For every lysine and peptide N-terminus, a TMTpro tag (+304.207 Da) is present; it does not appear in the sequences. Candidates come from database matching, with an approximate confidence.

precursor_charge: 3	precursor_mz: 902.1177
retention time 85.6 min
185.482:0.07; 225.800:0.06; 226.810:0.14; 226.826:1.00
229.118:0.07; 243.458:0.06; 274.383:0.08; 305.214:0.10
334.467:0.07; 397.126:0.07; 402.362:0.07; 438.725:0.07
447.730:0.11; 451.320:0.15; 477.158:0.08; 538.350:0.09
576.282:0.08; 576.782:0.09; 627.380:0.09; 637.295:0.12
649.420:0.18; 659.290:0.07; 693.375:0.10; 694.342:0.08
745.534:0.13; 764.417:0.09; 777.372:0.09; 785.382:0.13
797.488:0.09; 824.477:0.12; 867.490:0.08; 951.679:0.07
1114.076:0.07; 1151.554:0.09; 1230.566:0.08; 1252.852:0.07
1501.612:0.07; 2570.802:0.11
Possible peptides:
1. MEESLQEMAQAAEQASQSK - probable
Calculated monoisotopic mass: 2703.3341 Da
Error: -1.0 ppm
Matched intensity: 14%
Bond coverage: 5 of 18
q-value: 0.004
Neutral mass: 2703.331 Da
Assigned peaks:
185.482:0.07 (n/a); 225.800:0.06 (n/a); 226.810:0.14 (n/a); 226.826:1.00 (n/a)
229.118:0.07 (n/a); 243.458:0.06 (n/a); 274.383:0.08 (n/a); 305.214:0.10 (tag ion)
334.467:0.07 (n/a); 397.126:0.07 (n/a); 402.362:0.07 (n/a); 438.725:0.07 (n/a)
447.730:0.11 (n/a); 451.320:0.15 (y1); 477.158:0.08 (n/a); 538.350:0.09 (y2)
576.282:0.08 (n/a); 576.782:0.09 (n/a); 627.380:0.09 (n/a); 637.295:0.12 (n/a)
649.420:0.18 (n/a); 659.290:0.07 (n/a); 693.375:0.10 (n/a); 694.342:0.08 (b3)
745.534:0.13 (n/a); 764.417:0.09 (n/a); 777.372:0.09 (n/a); 785.382:0.13 (n/a)
797.488:0.09 (n/a); 824.477:0.12 (y5); 867.490:0.08 (n/a); 951.679:0.07 (n/a)
1114.076:0.07 (n/a); 1151.554:0.09 (b7); 1230.566:0.08 (n/a); 1252.852:0.07 (n/a)
1501.612:0.07 (n/a); 2570.802:0.11 (n/a)

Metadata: The protease here was trypsin. MS/MS acquired on Orbitrap Fusion Lumos.